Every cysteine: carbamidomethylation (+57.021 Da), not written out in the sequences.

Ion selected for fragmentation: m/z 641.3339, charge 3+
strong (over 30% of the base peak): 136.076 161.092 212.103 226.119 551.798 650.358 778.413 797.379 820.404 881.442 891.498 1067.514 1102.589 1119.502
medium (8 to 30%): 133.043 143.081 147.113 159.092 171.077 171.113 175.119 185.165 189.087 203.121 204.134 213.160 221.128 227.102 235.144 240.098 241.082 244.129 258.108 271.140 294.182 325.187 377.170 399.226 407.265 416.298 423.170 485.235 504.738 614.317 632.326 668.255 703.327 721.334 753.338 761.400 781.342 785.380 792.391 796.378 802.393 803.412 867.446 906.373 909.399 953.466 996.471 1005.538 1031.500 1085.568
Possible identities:
1. STTSDKTVPNLQNELFK (0.99)
Mods: none
Monoisotopic mass: 1920.9793 Da
Bond coverage: 11 of 16
Organism: Nematostella vectensis
Measured neutral mass: 1920.980 Da
Stretches of unproven order: S1-T2, T3-S4, D5-T7, N13-E14
Peak labels: 1102.589: y9+ | 891.498: y7+ | 820.404: b8+ | 551.798: y9++ | 778.413: y6+ | 650.358: y5+ | 161.092: a2+ | 1005.538: y8+ | 147.113: y1+ | 294.182: y2+ | 1085.568: y9-NH3+ | 802.393: b8-H2O+ | 189.087: b2+ | 867.446: y15++ | 721.334: b7+ | 703.327: b7-H2O+ | 485.235: internal-LQNE | 171.077: b2-H2O+ | 377.170: b4+ | 1031.500: b10+ | 204.134: y3++ | 325.187: internal-PNL | 407.265: y3+

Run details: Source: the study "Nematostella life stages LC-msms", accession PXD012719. The origin of the sample is Nematostella vectensis. enzyme=trypsin. The experiment used Q Exactive as its mass spectrometer. The software merged each recognised isotope cluster into one peak at charge 1.